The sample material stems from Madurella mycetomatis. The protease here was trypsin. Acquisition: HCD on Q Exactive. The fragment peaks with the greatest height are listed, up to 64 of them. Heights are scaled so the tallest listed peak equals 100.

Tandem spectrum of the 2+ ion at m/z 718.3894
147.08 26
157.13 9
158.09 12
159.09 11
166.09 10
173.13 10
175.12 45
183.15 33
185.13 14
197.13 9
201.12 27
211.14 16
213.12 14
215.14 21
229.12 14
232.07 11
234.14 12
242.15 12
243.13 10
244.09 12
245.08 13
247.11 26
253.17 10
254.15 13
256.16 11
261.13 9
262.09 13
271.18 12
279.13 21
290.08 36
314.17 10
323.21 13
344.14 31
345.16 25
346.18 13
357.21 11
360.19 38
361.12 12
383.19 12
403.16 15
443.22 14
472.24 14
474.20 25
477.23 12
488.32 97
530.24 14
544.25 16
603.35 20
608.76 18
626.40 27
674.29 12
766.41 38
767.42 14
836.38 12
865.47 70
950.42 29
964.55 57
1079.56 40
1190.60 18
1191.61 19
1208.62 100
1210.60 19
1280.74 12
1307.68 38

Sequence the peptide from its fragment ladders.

The precursor at m/z 718.3894 with charge 2+ has a neutral mass of 1434.764 Da.

y ladder as read from the C-terminus, with water plus a proton (19.018) as the base:
y1 175.12: +156.10 = R
y? 488.32: +313.20 = a gap (residues unknown)
y? 603.35: +115.03 = D
y? 766.41: +163.06 = Y
y? 865.47: +99.06 = V
y? 964.55: +99.08 = V
y? 1208.62: +244.07 = maybe D + E, or M(+15.99) + P; order not shown
y? 1307.68: +99.06 = V
From the last y ion to the intact peptide (MH+): 128.09 = K

The b ions, taken from the N-terminus, build up from a proton (1.007):
b? 357.21: +356.20 = a gap (residues unknown)
b? 472.24: +115.03 = D

Given the precursor mass, the b ion at 357.21 and the y ion at 1208.62 break bonds that are 129.05 apart: E

That gives KVEDVVYD<313.20>R; these steps do not settle the rest.

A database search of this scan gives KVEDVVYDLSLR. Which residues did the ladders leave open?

313.20 = LSL (calculated 313.200)
Total: 1434.772 Da calculated, 1434.764 Da from the precursor.

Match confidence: high
Peak annotations:
158.09 → y1-NH3+
173.13 → int(LS-CO)
175.12 → y1+
201.12 → int(LS)
211.14 → b2-NH3+
229.12 → int(VE)
245.08 → int(ED)
271.18 → y2-NH3+
314.17 → int(DVV)
344.14 → int(VED)
357.21 → b3+
443.22 → int(VEDV)
472.24 → b4+
477.23 → int(DVVY)
488.32 → y4+
603.35 → y5+
766.41 → y6+
865.47 → y7+
964.55 → y8+
1190.60 → y10-H2O+
1191.61 → y10-H2O+ isotope
1208.62 → y10+
1307.68 → y11+